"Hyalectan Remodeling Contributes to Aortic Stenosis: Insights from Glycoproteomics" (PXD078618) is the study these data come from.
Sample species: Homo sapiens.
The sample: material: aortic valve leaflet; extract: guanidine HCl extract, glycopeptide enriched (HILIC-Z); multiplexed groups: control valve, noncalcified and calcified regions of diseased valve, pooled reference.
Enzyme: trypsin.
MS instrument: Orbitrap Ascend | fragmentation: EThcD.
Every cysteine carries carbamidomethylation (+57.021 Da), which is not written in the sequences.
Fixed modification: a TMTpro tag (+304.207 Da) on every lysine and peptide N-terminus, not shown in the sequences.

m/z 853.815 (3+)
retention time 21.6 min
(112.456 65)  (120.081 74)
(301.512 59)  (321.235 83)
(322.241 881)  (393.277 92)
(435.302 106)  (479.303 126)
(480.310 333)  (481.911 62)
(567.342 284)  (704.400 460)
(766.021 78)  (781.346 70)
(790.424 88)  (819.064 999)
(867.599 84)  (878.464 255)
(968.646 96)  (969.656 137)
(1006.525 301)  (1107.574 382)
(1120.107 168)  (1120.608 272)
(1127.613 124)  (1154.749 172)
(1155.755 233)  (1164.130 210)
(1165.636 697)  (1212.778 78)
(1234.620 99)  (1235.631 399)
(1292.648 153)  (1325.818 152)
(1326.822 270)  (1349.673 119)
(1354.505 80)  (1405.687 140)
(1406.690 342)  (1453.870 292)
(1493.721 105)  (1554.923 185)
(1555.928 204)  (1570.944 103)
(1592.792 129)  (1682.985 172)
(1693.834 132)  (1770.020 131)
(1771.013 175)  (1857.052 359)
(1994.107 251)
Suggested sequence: ASSHSSQTQGGGSVTKK
Confidence in the match: very strong
Competing matches: n/a
Modified residues: only the fixed ones; Theoretical neutral mass: 2558.4234 Da; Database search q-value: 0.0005; Protein match: Prelamin-A/C (LMNA, P02545); Location: 402-418
Matched peaks:
y10	1570.944
z1 +K	435.302
z2 +K	867.599
z3 +T	968.646
z5 +SV	1154.749
z8 +GGG	1325.818
z9 +Q	1453.870
z10 +T	1554.923
z11 +Q	1682.985
z12 +S	1770.020
z13 +S	1857.052
z14 +H	1994.107
c1 +A	393.277
c2 +S	480.310
c3 +S	567.342
c4 +H	704.400
c6 +SS	878.464
c7 +Q	1006.525
c8 +T	1107.574
c9 +Q	1235.631
c10 +G	1292.648
c11 +G	1349.673
c12 +G	1406.690
c13 +S	1493.721
c14 +V	1592.792
c15 +T	1693.834
z3+H	969.656
z5+H	1155.755
z6+H	1212.778
z8+H	1326.822
z10+H	1555.928
z12+H	1771.013
c2-H	479.303
c5-H	790.424
c9-H	1234.620
c12-H	1405.687